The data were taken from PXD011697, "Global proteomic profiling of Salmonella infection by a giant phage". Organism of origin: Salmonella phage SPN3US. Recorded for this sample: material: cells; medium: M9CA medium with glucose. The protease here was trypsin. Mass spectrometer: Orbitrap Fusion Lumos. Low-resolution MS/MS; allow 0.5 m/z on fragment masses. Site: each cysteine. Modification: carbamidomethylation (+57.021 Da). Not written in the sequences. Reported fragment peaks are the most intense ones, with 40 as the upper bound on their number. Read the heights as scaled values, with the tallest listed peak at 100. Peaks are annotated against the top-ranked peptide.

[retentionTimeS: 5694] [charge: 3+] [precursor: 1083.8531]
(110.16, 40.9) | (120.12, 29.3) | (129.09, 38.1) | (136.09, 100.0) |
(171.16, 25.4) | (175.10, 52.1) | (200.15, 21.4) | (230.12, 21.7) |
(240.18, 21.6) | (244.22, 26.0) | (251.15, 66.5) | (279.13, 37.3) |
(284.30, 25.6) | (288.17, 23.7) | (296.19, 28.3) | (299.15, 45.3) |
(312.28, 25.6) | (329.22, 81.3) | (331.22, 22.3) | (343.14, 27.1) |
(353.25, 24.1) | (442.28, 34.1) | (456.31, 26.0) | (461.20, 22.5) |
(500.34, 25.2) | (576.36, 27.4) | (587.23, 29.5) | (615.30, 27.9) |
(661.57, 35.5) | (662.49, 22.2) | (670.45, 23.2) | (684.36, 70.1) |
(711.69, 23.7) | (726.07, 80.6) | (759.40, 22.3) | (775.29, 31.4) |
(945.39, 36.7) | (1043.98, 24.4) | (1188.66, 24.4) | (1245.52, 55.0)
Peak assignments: 175.10 = y1 +R, 329.22 = y3 +PG, 587.23 = y5 +EE, 684.36 = y6 +P, 945.39 = y8 +FN, 1188.66 = y11 +SGV, 1245.52 = y12 +G, 279.13 = b2 +DY, 442.28 = b3 +Y, 726.07 = b11²⁺, 775.29 = b12²⁺ +V, 251.15 = a2, 110.16 = imm H, 120.12 = imm F, 136.09 = imm Y
Proposed peptides:
  DYYEKDEELHQVLTQIGSGVFNPEEPGR, 0.90
Backbone bonds with an ion: 11 of 27; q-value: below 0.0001